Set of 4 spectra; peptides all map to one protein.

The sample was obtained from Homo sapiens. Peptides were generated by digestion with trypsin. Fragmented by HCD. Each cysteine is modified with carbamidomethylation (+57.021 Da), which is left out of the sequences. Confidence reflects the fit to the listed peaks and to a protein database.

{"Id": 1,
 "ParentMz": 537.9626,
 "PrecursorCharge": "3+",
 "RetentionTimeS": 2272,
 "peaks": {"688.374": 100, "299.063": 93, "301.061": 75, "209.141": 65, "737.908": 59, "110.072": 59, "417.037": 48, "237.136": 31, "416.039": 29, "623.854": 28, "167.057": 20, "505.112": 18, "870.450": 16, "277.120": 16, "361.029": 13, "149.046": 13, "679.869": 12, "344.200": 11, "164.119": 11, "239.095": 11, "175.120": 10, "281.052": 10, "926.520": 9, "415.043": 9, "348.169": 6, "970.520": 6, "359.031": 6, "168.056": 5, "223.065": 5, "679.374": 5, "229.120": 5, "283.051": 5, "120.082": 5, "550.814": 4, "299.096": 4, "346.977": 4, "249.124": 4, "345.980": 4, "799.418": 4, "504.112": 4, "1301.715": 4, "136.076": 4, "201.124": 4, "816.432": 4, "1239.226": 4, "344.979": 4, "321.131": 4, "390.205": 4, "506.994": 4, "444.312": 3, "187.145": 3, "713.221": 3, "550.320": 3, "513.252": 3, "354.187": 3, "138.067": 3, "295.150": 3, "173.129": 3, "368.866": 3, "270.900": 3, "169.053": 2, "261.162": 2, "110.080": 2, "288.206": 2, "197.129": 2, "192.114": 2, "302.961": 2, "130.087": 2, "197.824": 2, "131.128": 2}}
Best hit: HVEFLVAENERLR (confidence 0.99)
Peak assignments: 688.37: y11++, 209.14: a2, 737.91: y12++, 110.07: imm H, 237.14: b2, 623.85: y10++, 870.45: y7-NH3, 277.12: int. EF, 679.87: y11-NH3++, 344.20: y5++, 175.12: y1, 348.17: b3-H2O, 679.37: y11-H2O++, 229.12: int. VE, 120.08: imm F, 249.12: int. EF-CO, 799.42: y6-NH3, 201.12: int. VE-CO, 816.43: y6, 390.21: int. EFL, 444.31: y3, 550.32: y9++, 513.25: b4, 261.16: int. FL, 288.21: y2

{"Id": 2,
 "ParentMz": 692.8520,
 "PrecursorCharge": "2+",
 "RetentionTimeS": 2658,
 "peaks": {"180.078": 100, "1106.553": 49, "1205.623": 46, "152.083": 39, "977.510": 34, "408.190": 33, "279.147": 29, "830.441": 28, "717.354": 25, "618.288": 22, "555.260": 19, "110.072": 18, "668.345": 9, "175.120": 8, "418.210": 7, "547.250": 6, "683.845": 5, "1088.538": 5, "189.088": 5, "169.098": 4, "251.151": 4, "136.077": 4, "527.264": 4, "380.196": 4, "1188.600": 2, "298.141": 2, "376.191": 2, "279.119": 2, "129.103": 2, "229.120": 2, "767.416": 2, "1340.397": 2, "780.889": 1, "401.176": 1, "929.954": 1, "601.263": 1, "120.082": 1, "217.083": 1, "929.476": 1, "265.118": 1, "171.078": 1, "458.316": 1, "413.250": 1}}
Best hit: (+42.01)-HVEFLVAENER (confidence 0.99)
Peak assignments: 180.08: b1, 1106.55: y9, 1205.62: y10, 152.08: a1, 977.51: y8, 408.19: b3, 279.15: b2, 830.44: y7, 717.35: y6, 618.29: y5, 555.26: b4, 110.07: imm H, 668.35: b5, 175.12: y1, 418.21: y3, 547.25: y4, 683.85: precursor-H2O++, 1088.54: y9-H2O, 251.15: a2, 527.26: a4, 380.20: a3, 1188.60: y10-NH3, 376.19: int. VEF, 229.12: int. VE, 767.42: b6, 601.26: y5-NH3, 120.08: imm F

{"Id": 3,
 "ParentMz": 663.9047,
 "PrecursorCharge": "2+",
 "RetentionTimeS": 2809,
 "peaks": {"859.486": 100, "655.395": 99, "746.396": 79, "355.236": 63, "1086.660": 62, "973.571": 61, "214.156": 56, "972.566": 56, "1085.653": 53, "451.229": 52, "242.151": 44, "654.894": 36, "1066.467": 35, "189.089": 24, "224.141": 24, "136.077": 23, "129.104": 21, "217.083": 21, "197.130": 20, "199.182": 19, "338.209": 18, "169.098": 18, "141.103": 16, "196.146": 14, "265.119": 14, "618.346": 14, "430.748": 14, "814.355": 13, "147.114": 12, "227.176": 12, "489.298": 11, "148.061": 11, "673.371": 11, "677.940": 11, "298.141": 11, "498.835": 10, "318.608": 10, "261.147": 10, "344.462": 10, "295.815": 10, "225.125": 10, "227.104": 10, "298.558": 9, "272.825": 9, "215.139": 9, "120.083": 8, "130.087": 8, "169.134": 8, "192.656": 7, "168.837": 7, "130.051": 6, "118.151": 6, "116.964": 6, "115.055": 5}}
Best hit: QLLLIQERWK (confidence 0.99)
Peak assignments: 859.49: y6, 655.40: precursor-NH3++, 746.40: y5, 355.24: b3, 1086.66: y8 isotope, 973.57: y7 isotope, 214.16: a2, 972.57: y7, 1085.65: y8, 242.15: b2, 654.89: precursor-H2O++, 224.14: b2-H2O, 129.10: y1-H2O, 199.18: int. LL-CO, 338.21: b3-NH3, 618.35: y4, 147.11: y1, 227.18: int. LL, 489.30: y3, 225.13: b2-NH3, 130.09: y1-NH3

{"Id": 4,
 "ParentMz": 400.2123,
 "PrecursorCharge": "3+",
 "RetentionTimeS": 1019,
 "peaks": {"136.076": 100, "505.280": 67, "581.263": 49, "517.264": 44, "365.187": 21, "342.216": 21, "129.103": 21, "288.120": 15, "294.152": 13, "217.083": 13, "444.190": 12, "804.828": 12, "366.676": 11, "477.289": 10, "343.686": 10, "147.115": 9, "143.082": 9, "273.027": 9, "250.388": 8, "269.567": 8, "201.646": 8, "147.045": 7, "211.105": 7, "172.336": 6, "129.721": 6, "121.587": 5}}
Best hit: KAAAYLSEAM(+15.99)K (confidence 0.99)
Peak assignments: 136.08: imm Y, 505.28: b5, 581.26: y5, 517.26: y5-CH4SO, 365.19: y3, 342.22: b4, 129.10: y1-H2O, 288.12: int. SEA, 294.15: y2, 217.08: int. SE, 477.29: a5, 147.12: y1, 143.08: int. AA

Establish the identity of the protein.
Nuclear receptor-binding factor 2 (NRBF2, Q96F24).

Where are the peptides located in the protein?
KAAAYLSEAMK (36-46), QLLLIQERWK (67-76), HVEFLVAENER (181-191), HVEFLVAENERLR (181-193).

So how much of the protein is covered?
34 of 287 residues covered (12%).